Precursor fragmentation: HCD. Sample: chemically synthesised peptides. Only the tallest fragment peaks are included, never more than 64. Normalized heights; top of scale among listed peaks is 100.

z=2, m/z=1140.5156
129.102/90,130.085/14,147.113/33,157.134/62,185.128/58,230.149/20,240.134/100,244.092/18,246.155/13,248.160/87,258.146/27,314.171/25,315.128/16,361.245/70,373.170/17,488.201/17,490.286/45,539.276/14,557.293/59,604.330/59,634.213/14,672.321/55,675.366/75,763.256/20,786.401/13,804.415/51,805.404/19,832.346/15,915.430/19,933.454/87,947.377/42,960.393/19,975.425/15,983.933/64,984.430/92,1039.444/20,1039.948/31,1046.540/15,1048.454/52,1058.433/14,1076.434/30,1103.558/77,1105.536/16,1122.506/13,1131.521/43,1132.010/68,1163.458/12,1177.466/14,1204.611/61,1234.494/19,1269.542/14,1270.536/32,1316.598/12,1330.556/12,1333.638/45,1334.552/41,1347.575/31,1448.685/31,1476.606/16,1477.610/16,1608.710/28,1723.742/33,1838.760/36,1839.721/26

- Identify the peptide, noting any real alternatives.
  {"AIEKDDC(cam)DETGIEEANELTK": 0.99}

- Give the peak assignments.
  internal EK-H2O at 240.134 | y17^2 M+1 at 984.430 | y1-H2O at 129.102 | y2 at 248.160 | y8 at 933.454 | y10 at 1103.558 | y6 at 675.366 | y3 at 361.245 | prec-NH3^2 at 1132.010 | y17^2 at 983.933 | a2 at 157.134 | y11 at 1204.611 | b5 at 557.293 | y5 at 604.330 | b2 at 185.128 | b6 at 672.321 | y18^2 at 1048.454 | y7 at 804.415 | y4 at 490.286 | y12 at 1333.638 | prec-H2O^2 at 1131.521 | b8 at 947.377 | y16 at 1838.760 | y15 at 1723.742 | y1 at 147.113 | b12 at 1347.575 | y13 at 1448.685 | y18-NH3^2 at 1039.948 | y14 at 1608.710 | internal EK at 258.146 | b3 at 314.171 | y2-H2O at 230.149 | y18-H2O^2 at 1039.444 | b11 at 1234.494 | b17^2 at 960.393 | internal NE at 244.092 | internal EKDD at 488.201 | internal EKD at 373.170 | b13 M+1 at 1477.610 | b13 at 1476.606 | internal EAN at 315.128 | y17-NH3^2 at 975.425 | b7 at 832.346 | y9 at 1046.540 | y1-NH3 at 130.085 | b10 at 1177.466 | b5-H2O at 539.276 | y7-H2O at 786.401 | b12-NH3 at 1330.556